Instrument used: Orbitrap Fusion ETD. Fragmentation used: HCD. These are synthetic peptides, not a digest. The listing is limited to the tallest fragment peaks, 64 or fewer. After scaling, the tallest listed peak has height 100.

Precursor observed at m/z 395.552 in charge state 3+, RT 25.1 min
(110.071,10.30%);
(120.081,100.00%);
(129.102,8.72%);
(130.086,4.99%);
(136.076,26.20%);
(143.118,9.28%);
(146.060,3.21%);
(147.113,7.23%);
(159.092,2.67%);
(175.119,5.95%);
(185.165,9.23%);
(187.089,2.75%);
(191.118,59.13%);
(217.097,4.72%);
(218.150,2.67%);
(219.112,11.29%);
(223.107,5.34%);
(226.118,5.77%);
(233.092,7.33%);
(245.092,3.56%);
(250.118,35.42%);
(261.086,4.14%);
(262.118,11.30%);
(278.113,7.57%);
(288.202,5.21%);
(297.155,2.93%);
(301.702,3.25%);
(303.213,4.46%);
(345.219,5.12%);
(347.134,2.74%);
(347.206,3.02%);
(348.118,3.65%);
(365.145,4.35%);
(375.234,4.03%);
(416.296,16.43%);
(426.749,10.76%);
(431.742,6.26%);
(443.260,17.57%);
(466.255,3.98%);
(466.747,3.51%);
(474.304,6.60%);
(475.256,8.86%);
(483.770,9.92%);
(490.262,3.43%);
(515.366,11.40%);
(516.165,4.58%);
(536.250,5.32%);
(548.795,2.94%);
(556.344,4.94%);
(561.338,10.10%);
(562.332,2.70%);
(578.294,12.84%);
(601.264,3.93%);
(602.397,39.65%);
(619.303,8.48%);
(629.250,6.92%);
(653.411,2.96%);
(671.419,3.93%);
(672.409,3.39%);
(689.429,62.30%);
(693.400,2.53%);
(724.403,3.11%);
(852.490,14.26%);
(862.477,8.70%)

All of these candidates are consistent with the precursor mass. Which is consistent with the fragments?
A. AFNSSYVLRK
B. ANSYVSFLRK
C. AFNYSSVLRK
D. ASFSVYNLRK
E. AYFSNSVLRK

AFNYSSVLRK, option C.

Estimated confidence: almost certain
Explained peaks: 120.08: F immonium, 129.10: y1-H2O, 130.09: y1-NH3, 136.08: Y immonium, 147.11: y1, 191.12: a2, 219.11: b2, 250.12: int NY-CO, 262.12: int FN, 278.11: int NY, 301.70: y5^2, 303.21: y2, 345.22: y6^2, 347.13: int NYS-H2O, 365.15: int NYS, 416.30: y3, 426.75: y7^2, 475.26: y8-NH3^2, 483.77: y8^2, 515.37: y4, 548.80: y9-NH3^2, 602.40: y5, 671.42: y6-H2O, 689.43: y6, 852.49: y7